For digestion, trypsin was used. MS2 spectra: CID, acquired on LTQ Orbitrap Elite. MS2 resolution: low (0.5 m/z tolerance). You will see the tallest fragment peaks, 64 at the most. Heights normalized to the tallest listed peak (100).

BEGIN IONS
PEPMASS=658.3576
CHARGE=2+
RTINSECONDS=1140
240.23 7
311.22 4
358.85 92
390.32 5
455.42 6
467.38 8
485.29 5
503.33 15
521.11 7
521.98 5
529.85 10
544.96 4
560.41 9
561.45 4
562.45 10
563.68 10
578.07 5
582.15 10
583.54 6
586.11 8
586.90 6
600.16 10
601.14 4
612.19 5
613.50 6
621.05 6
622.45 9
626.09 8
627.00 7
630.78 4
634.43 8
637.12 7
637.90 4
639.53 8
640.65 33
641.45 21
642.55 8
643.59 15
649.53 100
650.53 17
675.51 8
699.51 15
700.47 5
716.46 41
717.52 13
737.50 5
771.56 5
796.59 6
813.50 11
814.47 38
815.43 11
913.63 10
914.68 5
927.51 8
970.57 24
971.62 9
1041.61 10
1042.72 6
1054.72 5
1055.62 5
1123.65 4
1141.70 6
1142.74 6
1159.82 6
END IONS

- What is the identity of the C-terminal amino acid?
  Arginine [R].

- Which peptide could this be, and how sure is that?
  GSLAGVDGRLQSR
Assignment confidence: 99%

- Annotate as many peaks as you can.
  parent-H2O++ = 649.53; y6++ = 358.85; y6 = 716.46; y7-NH3 = 814.47; y9-NH3 = 970.57; y6-NH3 = 699.51; y4 = 503.33; y6 M+1 = 717.52; y7-NH3 M+1 = 815.43; b9 = 813.50; b7 = 600.16; y10++ = 529.85; y10-NH3 = 1041.61; b7-H2O = 582.15; y8-NH3 = 913.63; y9-NH3 M+1 = 971.62; b6-H2O = 467.38; b3-H2O = 240.23; b12 = 1141.70; y10-NH3 M+1 = 1042.72; b12 M+1 = 1142.74; y3 = 390.32; y8-NH3 M+1 = 914.68; y6-NH3 M+1 = 700.47; b11 = 1054.72; b4-H2O = 311.22; b12-H2O = 1123.65; b7 M+1 = 601.14

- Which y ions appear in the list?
  y3, y4, y6 and y10.

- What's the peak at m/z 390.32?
  The ion y3 gives the peak at m/z 390.32; it corresponds to the last 3 residues (QSR), charge 1+.